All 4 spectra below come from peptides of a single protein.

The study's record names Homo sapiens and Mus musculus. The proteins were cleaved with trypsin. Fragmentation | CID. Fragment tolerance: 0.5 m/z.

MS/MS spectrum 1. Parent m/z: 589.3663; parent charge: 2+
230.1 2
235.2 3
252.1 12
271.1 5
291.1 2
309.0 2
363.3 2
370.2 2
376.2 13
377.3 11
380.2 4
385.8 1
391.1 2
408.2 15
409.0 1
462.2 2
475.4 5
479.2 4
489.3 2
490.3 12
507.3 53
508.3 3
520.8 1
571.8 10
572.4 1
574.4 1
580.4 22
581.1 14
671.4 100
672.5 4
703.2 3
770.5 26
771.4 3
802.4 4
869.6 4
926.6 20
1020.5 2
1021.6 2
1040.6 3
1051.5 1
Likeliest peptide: HNGVVPVVK(+229.16)
Probability: 99%
Identified fragments: 376.2 [y1]; 475.4 [y2]; 574.4 [y3]; 671.4 [y4]; 770.5 [y5]; 869.6 [y6]; 926.6 [y7]; 1040.6 [y8]; 252.1 [b2]; 408.2 [b4]; 507.3 [b5]; 703.2 [b7]; 802.4 [b8]; 235.2 [b2-NH3]; 291.1 [b3-H2O]; 391.1 [b4-NH3]; 489.3 [b5-H2O]; 490.3 [b5-NH3]; 380.2 [a4]; 479.2 [a5]; 580.4 [precursor-H2O++]; 409.0 [b4 isotope]; 508.3 [b5 isotope]; 672.5 [y4 isotope]; 771.4 [y5 isotope]

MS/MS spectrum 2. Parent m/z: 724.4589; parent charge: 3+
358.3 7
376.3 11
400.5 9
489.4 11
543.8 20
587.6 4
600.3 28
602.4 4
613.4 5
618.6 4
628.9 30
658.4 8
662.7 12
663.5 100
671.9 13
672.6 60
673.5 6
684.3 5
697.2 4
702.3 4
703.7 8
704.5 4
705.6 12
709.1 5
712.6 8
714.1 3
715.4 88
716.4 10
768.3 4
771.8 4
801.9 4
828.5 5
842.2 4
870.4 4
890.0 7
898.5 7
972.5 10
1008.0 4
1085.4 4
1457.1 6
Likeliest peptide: (+229.16)-K(+229.16)VIASELGSLPELK(+229.16)
Probability: 99%
Identified fragments: 376.3 [y1]; 489.4 [y2]; 618.6 [y3]; 715.4 [y4]; 828.5 [y5]; 972.5 [y7]; 587.6 [b1]; 400.5 [b3++]; 870.4 [b4]; 628.9 [b8++]; 672.6 [b9++]; 1457.1 [b10]; 842.2 [b12++]; 663.5 [b9-H2O++]; 658.4 [a2]; 543.8 [b6++ or y8++]; 600.3 [b7++ or y3-H2O]; 716.4 [y4 isotope]

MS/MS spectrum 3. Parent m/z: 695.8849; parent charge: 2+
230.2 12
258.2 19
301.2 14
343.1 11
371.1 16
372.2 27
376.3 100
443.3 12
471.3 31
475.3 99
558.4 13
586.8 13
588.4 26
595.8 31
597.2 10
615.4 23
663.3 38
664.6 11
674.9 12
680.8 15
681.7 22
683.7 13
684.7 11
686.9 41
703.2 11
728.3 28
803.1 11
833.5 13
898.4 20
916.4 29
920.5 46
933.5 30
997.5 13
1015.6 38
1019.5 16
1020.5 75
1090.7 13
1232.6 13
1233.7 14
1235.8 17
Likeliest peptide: SLGLSDDDIVK(+229.16)
Probability: 99%
Identified fragments: 376.3 [y1]; 475.3 [y2]; 588.4 [y3]; 933.5 [y6]; 1020.5 [y7]; 595.8 [y9++]; 258.2 [b3]; 371.1 [b4]; 916.4 [b9]; 1015.6 [b10]; 558.4 [y8-H2O++]; 898.4 [b9-H2O]; 997.5 [b10-H2O]; 230.2 [a3]; 686.9 [precursor-H2O++]

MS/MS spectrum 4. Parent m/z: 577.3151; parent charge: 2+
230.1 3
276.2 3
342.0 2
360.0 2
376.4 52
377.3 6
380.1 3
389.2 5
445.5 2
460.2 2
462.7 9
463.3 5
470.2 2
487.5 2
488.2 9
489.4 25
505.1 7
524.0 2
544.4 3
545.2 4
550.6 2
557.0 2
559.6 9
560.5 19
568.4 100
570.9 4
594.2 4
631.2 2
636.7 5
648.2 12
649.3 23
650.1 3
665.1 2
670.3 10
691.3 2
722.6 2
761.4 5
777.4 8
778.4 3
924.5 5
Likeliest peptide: QTFQC(+57.02)LK(+229.16)
Probability: 99%
Identified fragments: 376.4 [y1]; 489.4 [y2]; 649.3 [y3]; 777.4 [y4]; 389.2 [y4++]; 924.5 [y5]; 462.7 [y5++]; 230.1 [b2]; 505.1 [b4]; 488.2 [b4-NH3]; 648.2 [b5-NH3]; 761.4 [b6-NH3]; 568.4 [precursor-H2O++]

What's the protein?
Leucine--tRNA ligase, cytoplasmic (Lars1, Q8BMJ2, Mus musculus).

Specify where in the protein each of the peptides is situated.
SLGLSDDDIVK (165-175), HNGVVPVVK (344-352), QTFQCLK (544-550), KVIASELGSLPELK (972-985).

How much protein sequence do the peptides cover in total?
Sequence coverage: 41/1178 residues, 3%.